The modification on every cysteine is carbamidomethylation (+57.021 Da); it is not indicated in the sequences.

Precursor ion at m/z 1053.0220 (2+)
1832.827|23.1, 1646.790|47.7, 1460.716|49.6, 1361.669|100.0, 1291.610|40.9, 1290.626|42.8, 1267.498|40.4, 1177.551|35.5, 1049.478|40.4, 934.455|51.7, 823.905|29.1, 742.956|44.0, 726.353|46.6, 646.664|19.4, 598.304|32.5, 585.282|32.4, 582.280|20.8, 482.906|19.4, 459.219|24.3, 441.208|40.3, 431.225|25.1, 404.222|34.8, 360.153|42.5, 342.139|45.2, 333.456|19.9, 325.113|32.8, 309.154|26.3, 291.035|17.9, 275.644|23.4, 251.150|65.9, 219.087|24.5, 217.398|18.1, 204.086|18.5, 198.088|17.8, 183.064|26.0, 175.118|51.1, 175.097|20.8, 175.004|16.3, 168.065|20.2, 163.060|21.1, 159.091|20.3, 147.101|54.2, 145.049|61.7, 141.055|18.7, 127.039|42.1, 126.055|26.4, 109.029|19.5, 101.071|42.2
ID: GSQSVWVALQDHAQGHTQR [secure, 99%]
Modifications: none
Molecular formula: C89H137N31O29
Monoisotopic mass: 2104.0198 Da
Error: +4.6 ppm
Explained intensity: 52%
Source protein: PAS domain-containing protein (CHLRE_08g362100v5, A0A2K3DGM5)
Residues: 2170-2188
Taxon: Chlamydomonas reinhardtii
Peak annotations:
101.071 imm(Q)
159.091 imm(W)
175.118 y1
342.139 b4-H2O
360.153 b4
404.222 y3
431.225 a5
441.208 b5-H2O
459.219 b5
598.304 y5
726.353 y6
823.905 y14++
934.455 y8
1049.478 y9
1177.551 y10
1290.626 y11
1291.610 b12-NH3
1361.669 y12
1460.716 y13
1646.790 y14

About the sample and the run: Origin (species): Chlamydomonas reinhardtii. The sample: strain: 21gr (CC-1690, mt+); genotype: wild type; material: cilia. The proteins underwent trypsin digestion. Recorded with HCD fragmentation (instrument: Q Exactive HF).